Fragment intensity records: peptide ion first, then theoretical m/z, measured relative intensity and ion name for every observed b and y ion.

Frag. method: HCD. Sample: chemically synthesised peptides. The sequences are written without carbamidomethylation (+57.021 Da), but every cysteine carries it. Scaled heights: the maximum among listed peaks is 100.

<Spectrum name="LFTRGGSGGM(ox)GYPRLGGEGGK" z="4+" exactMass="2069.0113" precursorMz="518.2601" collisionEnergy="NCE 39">
<mz_array>131.081 147.113 204.134 261.156 261.160 435.743 447.220 504.241 517.275 545.786 603.960 603.962 617.325 652.983 719.383 833.426 870.479 1090.564</mz_array>
<intensity_array>20 65 42 100 100 58 4 21 15 42 44 44 23 39 5 32 83 8</intensity_array>
<annotation>"y3^2" "y1" "y2" "y3" "b2" "y9^2" "y5" "y6" "y10^2" "y11^2" "y19^3" "b18^3" "y7" "y20^3" "b7" "b9" "y9" "y11"</annotation>
</Spectrum>

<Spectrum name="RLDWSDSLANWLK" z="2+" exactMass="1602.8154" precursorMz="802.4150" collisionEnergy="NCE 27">
<mz_array>147.113 260.197 270.192 385.219 416.240 430.698 446.276 487.241 522.759 560.319 571.299 579.781 631.356 672.820 729.362 773.358 831.472 860.390 946.499 973.474 1033.531 1044.511 1158.554 1219.611 1334.638 1344.633 1457.717</mz_array>
<intensity_array>42 39 4 76 5 3 26 6 17 20 8 12 13 40 11 58 45 8 3 24 3 43 100 46 4 52 41</intensity_array>
<annotation>"y1" "y2" "b2" "b3" "y7^2" "b7^2" "y3" "b8^2" "b9^2" "y4" "b4" "b10^2" "y5" "b11^2" "b12^2" "b6" "y7" "b7" "y8" "b8" "y9" "b9" "b10" "y10" "y11" "b11" "b12"</annotation>
</Spectrum>

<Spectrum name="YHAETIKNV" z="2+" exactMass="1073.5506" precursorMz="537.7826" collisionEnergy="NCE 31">
<mz_array>118.086 232.129 301.130 360.224 372.167 456.251 473.308 479.243 501.209 574.356 602.257 703.398 715.341 774.436 843.436 911.495</mz_array>
<intensity_array>3 24 100 22 22 23 3 11 12 3 20 4 25 25 9 3</intensity_array>
<annotation>"y1" "y2" "b2" "y3" "b3" "y8^2" "y4" "b8^2" "b4" "y5" "b5" "y6" "b6" "y7" "b7" "y8"</annotation>
</Spectrum>

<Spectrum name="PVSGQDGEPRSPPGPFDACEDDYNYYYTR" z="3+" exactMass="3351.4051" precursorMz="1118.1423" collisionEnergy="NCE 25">
<mz_array>197.128 284.160 439.230 584.267 602.293 765.357 770.332 860.900 879.400 896.418 1023.485 1042.463 1110.517 1121.955 1157.490 1272.517 1292.048 1385.080 1401.559 1442.593 1578.649 1632.627</mz_array>
<intensity_array>74 38 23 50 27 34 48 43 15 23 14 58 100 33 28 23 40 35 19 24 41 25</intensity_array>
<annotation>"b2" "b3" "y3" "b6" "y4" "y5" "b8" "b17^2" "y6" "b18^2" "b10" "y7" "b11" "y18^2" "y8" "y9" "y21^2" "y23^2" "y10" "y24^2" "y27^2" "y12"</annotation>
</Spectrum>

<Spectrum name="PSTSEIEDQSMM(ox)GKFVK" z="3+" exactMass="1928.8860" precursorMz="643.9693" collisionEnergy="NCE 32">
<mz_array>147.113 185.092 197.128 246.181 286.140 373.172 393.250 428.725 472.241 502.214 578.366 593.783 615.298 658.305 714.847 725.401 744.341 779.368 822.884 856.442 859.368 873.408 892.398 916.924 943.474 1186.559 1315.602</mz_array>
<intensity_array>100 51 13 16 28 8 26 10 13 50 14 18 44 10 25 35 23 10 25 40 23 29 8 26 40 24 18</intensity_array>
<annotation>"y1" "b2" "y3^2" "y2" "b3" "b4" "y3" "y7^2" "y8^2" "b5" "y5" "y10^2" "b6" "y11^2" "y12^2" "y6" "b7" "y13^2" "y14^2" "y7" "b8" "y15^2" "b16^2" "y16^2" "y8" "y10" "y11"</annotation>
</Spectrum>